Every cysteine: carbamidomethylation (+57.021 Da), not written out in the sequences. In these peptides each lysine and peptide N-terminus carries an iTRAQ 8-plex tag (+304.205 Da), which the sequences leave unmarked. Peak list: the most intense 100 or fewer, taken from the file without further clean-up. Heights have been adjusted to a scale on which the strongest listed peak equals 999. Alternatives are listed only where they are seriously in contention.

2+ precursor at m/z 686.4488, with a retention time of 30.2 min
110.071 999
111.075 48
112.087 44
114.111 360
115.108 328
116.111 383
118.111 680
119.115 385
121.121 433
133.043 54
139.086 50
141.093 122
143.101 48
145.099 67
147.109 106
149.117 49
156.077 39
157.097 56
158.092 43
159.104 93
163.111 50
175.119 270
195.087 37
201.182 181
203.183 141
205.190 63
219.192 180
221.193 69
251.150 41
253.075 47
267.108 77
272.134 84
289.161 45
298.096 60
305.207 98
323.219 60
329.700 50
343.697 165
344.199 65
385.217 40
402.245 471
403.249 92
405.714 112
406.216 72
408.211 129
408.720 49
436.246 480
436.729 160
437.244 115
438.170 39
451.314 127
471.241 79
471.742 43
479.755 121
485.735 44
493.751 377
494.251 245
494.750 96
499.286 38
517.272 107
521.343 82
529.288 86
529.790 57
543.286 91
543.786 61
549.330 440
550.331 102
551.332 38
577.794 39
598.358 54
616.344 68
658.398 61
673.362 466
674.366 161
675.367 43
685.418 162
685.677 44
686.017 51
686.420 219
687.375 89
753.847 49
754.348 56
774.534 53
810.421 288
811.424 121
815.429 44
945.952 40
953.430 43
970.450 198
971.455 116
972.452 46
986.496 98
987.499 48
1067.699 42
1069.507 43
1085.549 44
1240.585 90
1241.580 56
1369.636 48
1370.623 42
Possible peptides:
- HGVPLLK (70%)
Neutral mass: 1370.883 Da
Fragment assignments:
110.071	imm H
111.075	imm H isotope
114.111	reporter ion
115.108	reporter ion
116.111	reporter ion
118.111	reporter ion
119.115	reporter ion
121.121	reporter ion
451.314	y1
499.286	b2
598.358	b3
774.534	y4

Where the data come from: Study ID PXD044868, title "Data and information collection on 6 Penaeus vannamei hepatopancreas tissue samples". Source species: Penaeus vannamei. Sample conditions: material: hepatopancreas; treatment: white spot syndrome virus infection; time: 12 h post infection. Cleavage enzyme: trypsin. What were the spectra measured on? Q Exactive HF.